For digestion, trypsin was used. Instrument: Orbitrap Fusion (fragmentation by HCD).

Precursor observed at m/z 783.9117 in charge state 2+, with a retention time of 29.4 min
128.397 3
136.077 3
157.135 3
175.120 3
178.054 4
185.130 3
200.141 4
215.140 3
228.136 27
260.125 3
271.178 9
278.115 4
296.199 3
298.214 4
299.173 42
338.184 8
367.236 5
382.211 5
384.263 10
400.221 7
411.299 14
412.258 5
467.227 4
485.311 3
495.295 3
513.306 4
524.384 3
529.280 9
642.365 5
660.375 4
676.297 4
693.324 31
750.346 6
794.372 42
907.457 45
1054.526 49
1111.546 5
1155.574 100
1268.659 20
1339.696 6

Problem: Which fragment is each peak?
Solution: y(1) (175.120) | y(2) (338.184) | y(3) (467.227) | y(5) (693.324) | y(6) (794.372) | y(7) (907.457) | y(8) (1054.526) | y(9) (1155.574) | y(10) (1268.659) | y(11) (1339.696) | b(3) (228.136) | b(4) (299.173) | b(5) (412.258) | b(6) (513.306) | b(7) (660.375) | y(5)-NH3 (676.297) | b(6)-H2O (495.295) | b(7)-H2O (642.365) | a(3) (200.141) | a(4) (271.178) | a(5) (384.263) | a(6) (485.311) | internal IA-CO (157.135) | internal IA (185.130) | internal IT (215.140) | internal IAI (298.214) | Y immonium (136.077)

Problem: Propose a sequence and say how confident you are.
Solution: GGIAITFITPEEYR
Confidence in the match: 99%

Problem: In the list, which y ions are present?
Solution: y1, y2, y3, y5, y6, y7, y8, y9, y10 and y11.

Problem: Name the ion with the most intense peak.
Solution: m/z 1155.574 is y(9): the last 9 residues (TFITPEEYR), charge 1+.

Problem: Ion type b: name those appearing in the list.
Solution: b3, b4, b5, b6 and b7.

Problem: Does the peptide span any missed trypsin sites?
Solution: Zero missed sites.